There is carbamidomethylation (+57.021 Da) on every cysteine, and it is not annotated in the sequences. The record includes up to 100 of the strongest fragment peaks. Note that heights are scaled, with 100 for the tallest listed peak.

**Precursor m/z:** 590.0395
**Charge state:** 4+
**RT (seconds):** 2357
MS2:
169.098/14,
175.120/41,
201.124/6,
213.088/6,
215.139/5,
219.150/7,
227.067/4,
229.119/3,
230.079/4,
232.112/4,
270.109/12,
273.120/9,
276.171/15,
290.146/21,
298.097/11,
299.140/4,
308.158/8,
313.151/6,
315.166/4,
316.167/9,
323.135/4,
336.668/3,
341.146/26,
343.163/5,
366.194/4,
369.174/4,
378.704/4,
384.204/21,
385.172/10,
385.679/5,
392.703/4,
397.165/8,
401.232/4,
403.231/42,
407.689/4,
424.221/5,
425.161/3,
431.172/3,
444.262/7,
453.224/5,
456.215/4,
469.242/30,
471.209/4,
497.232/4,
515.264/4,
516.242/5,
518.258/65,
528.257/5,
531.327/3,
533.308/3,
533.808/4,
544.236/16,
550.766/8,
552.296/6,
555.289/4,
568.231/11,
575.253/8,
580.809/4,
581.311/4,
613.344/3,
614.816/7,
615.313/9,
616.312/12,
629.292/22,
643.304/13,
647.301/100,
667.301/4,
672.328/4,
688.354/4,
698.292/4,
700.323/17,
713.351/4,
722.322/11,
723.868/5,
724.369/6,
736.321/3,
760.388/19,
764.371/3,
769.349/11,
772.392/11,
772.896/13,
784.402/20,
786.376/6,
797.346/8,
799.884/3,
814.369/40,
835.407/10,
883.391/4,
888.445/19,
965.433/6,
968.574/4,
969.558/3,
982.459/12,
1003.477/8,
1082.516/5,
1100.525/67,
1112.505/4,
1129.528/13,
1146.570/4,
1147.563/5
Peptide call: FVHCVGNPAFKPDGAIEDIDR
Chance of being right: 0.99
Error: +0.8 ppm; Matched intensity: 73%; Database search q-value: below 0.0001; Source protein: Uncharacterized protein (FUG_LOCUS55347, A0A2H3GB80); Residues: 6-26; Taxon: Gibberella zeae; Neutral mass: 2356.129 Da; Residues whose order the peaks leave open: F1-H3, G14-A15
Annotated peaks: 647.30 [y5] | 1100.53 [y10] | 518.26 [y4] | 403.23 [y3] | 175.12 [y1] | 814.37 [b7] | 341.15 [int. PDGA] | 629.29 [y5-H2O] | 384.20 [b3] | 290.15 [y2] | 760.39 [y6] | 888.45 [y8] | 700.32 [b6] | 544.24 [b4] | 276.17 [int. FK] | 169.10 [int. PA] | 643.30 [b5] | 1129.53 [b10] | 772.90 [y14++ iso1] | 982.46 [b9] | 270.11 [int. PDG] | 298.10 [int. HC] | 772.39 [y14++] | 316.17 [int. PAF] | 273.12 [y2-NH3] | 615.31 [a5] | 397.17 [int. VHC] | 797.35 [b7-NH3] | 550.77 [y10++] | 1003.48 [y9] | 614.82 [y11++] | 219.15 [a2] | 444.26 [int. PAFK] | 313.15 [b5-H2O++] | 724.37 [y13++ iso1] | 201.12 [int. DI-CO] | 786.38 [a7] | 965.43 [b9-NH3] | 213.09 [int. PD] | 516.24 [a4] | 723.87 [y13++] | 1082.52 [y10-H2O] | 366.19 [b3-H2O] | 688.35 [y12++] | 407.69 [b7++] | 515.26 [y14+++] | 1112.51 [b10-NH3] | 672.33 [a6] | 456.22 [b8++] | 431.17 [int. CVGN] | 229.12 [int. DI]

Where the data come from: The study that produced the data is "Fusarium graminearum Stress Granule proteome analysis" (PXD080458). Sample: Fusarium graminearum. The proteins were cleaved with trypsin. The mass spectrometer was Q Exactive.